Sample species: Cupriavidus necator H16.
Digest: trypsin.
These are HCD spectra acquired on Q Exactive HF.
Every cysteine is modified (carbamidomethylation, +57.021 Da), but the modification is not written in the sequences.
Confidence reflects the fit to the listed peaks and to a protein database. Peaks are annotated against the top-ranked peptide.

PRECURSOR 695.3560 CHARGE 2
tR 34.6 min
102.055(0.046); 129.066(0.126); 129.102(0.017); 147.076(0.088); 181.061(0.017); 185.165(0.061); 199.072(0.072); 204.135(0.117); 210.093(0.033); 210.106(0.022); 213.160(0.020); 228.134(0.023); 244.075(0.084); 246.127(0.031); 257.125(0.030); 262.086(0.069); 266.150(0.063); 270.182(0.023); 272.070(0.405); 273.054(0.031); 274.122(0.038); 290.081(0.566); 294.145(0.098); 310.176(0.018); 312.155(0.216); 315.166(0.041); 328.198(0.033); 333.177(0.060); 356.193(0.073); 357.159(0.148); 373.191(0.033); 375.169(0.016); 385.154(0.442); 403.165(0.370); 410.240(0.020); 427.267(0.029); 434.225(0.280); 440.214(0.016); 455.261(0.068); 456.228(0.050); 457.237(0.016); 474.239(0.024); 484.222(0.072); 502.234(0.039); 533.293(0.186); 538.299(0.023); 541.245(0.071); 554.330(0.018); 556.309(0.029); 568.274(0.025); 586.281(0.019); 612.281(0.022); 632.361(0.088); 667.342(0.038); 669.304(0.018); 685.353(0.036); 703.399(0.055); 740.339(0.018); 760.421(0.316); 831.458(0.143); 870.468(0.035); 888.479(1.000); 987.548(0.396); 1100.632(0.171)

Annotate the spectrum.
y2 +GK 204.135
y3 +E 333.177
y4 +T 434.225
y5 +V 533.293
y6 +V 632.361
y7 +A 703.399
y8 +G 760.421
y9 +A 831.458
y10 +G 888.479
y11 +V 987.548
y12 +L 1100.632
b2 +EC 290.081
b3 +L 403.165
b4 +V 502.234
y1-H2O 129.102
y3-H2O 315.166
y10-H2O 870.468
b2-H2O 272.070
b3-H2O 385.154
b4-H2O 484.222
b5-H2O 541.245
b6-H2O 612.281
b7-H2O 669.304
b8-H2O 740.339
a1 102.055
a2 262.086
a3 375.169
a4 474.239
int(GA) 129.066
int(LV-CO) 185.165
int(LV) 213.160
int(VGA) 228.134
int(CL-CO) 246.127
int(GAGA) 257.125
int(LVG) 270.182
int(CL) 274.122
int(CLV) 373.191

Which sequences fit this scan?
ECLVGAGAVVTEGK (firm, 99%)

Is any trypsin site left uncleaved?
No, none.

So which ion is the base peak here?
m/z 888.479 = y10; the last 10 residues (GAGAVVTEGK), charge 1+.

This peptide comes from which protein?
Carbonic anhydrase / acetyltransferase (H16_A1192, Q0KCD8), residues 112 to 125.